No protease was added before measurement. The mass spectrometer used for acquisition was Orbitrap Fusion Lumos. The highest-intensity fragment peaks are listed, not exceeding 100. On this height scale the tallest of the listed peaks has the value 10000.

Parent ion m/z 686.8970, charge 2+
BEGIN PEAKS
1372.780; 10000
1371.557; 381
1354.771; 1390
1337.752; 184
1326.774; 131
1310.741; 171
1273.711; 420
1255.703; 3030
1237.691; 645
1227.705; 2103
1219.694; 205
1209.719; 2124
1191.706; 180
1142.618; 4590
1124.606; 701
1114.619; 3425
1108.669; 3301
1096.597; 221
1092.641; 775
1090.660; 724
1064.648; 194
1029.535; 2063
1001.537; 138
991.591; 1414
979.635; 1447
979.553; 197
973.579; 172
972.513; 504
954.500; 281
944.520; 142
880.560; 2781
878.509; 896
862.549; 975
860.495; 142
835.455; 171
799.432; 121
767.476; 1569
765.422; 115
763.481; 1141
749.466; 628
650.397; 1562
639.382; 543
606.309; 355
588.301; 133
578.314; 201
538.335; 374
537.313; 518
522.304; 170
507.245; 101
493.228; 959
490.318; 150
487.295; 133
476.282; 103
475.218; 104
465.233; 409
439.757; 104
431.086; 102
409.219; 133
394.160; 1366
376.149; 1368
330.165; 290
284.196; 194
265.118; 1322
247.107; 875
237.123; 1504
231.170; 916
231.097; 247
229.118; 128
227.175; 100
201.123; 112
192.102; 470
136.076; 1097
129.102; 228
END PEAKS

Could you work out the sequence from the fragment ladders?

At charge 2+, a precursor m/z of 686.8970 gives a neutral mass of 1371.779 Da.

From the C-terminus, the y series, with water plus one proton (19.018) as its origin:
y2 231.170: +212.152 = a mass that would fit L/I + V
y 538.335: +307.165 = a stretch that the mass alone does not identify
y 639.382: +101.047 = T
y 767.476: +128.094 = K
y 880.560: +113.084 = L/I
y 979.635: +99.075 = V
y 1108.669: +129.034 = E
y 1209.719: +101.050 = T
MH+ - last y ion: 163.07 = Y

b ions: N-terminus first, starting mass one proton (1.007):
b2 265.118: +264.111 = a mass that would fit T + Y
b3 394.160: +129.042 = E
b4 493.228: +99.068 = V
b5 606.309: +113.081 = L/I
b7 835.455: +229.146 = a mass that would fit K + T
b8 972.513: +137.058 = H
b9 1029.535: +57.022 = G
b10 1142.618: +113.083 = L/I
b11 1255.703: +113.085 = L/I
(MH+ - H2O) less the final b ion: 99.07 = V

The match is YTEVLKTHGLLV (calculated mass 1371.776 Da). Caveat: nothing in these steps tells L from I.

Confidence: 99%
Matched peaks:
* 136.076 = Imm-Y
* 201.123 = EV-28 internal
* 227.175 = LL internal
* 229.118 = EV internal
* 231.097 = TE internal
* 231.170 = y2
* 237.123 = a2
* 247.107 = b2-18
* 265.118 = b2
* 284.196 = GLL internal
* 330.165 = TEV internal
* 376.149 = b3-18
* 394.160 = b3
* 409.219 = THGL internal
* 465.233 = a4
* 475.218 = b4-18
* 490.318 = y9(2+)
* 493.228 = b4
* 538.335 = y5
* 578.314 = a5
* 588.301 = b5-18
* 606.309 = b5
* 639.382 = y6
* 749.466 = y7-18
* 767.476 = y7
* 835.455 = b7
* 862.549 = y8-18
* 880.560 = y8
* 944.520 = a8
* 954.500 = b8-18
* 972.513 = b8
* 979.635 = y9
* 1001.537 = a9
* 1029.535 = b9
* 1090.660 = y10-18
* 1108.669 = y10
* 1114.619 = a10
* 1124.606 = b10-18
* 1142.618 = b10
* 1191.706 = y11-18
* 1209.719 = y11
* 1227.705 = a11
* 1237.691 = b11-18
* 1255.703 = b11
* 1372.780 = parent